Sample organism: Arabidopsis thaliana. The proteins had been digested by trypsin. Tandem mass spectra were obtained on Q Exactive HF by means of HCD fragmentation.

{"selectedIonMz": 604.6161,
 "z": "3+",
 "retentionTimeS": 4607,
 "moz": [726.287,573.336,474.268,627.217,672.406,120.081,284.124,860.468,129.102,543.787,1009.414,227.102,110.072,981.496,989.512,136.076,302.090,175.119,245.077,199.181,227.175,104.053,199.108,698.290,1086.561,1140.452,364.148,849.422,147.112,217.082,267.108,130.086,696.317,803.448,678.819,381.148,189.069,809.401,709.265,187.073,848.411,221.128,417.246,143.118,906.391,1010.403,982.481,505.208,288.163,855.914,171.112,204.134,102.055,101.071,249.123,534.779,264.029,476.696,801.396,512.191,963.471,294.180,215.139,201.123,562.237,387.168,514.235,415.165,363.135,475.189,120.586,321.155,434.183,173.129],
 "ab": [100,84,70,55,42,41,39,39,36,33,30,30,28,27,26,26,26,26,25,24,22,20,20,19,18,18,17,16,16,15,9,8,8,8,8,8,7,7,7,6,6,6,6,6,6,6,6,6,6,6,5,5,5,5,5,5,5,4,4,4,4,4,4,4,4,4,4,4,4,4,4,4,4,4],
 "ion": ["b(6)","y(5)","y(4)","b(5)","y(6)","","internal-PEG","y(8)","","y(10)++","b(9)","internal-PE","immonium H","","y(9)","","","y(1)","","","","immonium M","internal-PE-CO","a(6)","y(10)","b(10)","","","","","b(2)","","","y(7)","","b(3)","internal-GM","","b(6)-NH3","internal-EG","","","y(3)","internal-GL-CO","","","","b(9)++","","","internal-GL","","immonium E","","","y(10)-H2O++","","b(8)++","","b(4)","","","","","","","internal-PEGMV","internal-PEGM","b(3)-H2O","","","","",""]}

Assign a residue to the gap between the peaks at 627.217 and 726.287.
Taking the difference yields 99.070, in agreement with valine (V), residue mass 99.068.

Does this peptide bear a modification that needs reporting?
Modifications to report: none.

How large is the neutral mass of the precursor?
It is 1810.826 Da, since (m/z − 1.00728) × 3 gives that value.

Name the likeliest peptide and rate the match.
1) HENMDVPEGMVVGLER, almost certain, 99%

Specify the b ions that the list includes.
b2, b3, b4, b5, b6, b8, b9 and b10.

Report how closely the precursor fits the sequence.
The calculated m/z comes out at 604.6187, for an error of -4.3 ppm.

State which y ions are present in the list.
y1, y3, y4, y5, y6, y7, y8, y9 and y10.

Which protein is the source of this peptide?
Protein KINASE OF THE OUTER CHLOROPLAST MEMBRANE 1 (KOC1, Q8RWX4), residues 359 to 374 (other genes whose proteins hold it: 1).